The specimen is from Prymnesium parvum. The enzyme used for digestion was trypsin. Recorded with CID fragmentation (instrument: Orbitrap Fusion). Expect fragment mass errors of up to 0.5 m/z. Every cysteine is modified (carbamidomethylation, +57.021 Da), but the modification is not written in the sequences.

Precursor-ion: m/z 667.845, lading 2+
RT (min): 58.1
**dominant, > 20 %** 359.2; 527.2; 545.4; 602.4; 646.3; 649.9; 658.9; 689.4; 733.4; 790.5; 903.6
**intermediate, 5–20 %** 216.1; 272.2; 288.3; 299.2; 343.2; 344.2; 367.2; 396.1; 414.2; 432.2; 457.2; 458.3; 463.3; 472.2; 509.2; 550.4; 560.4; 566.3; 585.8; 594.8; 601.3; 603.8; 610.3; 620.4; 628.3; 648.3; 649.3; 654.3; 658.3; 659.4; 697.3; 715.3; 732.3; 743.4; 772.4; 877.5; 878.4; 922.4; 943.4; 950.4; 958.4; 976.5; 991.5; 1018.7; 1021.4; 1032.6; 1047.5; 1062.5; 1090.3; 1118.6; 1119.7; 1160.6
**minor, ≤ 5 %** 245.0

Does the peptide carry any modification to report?
Negative.

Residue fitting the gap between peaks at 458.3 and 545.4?
Observed 87.1, residue mass 87.0, matched to serine (S).

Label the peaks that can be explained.
* 288.3 = y2
* 359.2 = y3
* 458.3 = y4
* 545.4 = y5
* 602.4 = y6
* 689.4 = y7
* 790.5 = y8
* 903.6 = y9
* 1018.7 = y10
* 1119.7 = y11
* 560.4 = y11++
* 216.1 = b3
* 432.2 = b5
* 646.3 = b7
* 733.4 = b8
* 877.5 = b10
* 976.5 = b11
* 1047.5 = b12
* 1160.6 = b13
* 299.2 = b4-H2O
* 414.2 = b5-H2O
* 527.2 = b6-H2O
* 628.3 = b7-H2O
* 715.3 = b8-H2O
* 958.4 = b11-H2O
* 658.9 = prec-H2O++

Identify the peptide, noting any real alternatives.
- GASTDLTSGSVALR, 99%

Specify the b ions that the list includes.
b3, b5, b7, b8, b10, b11, b12 and b13.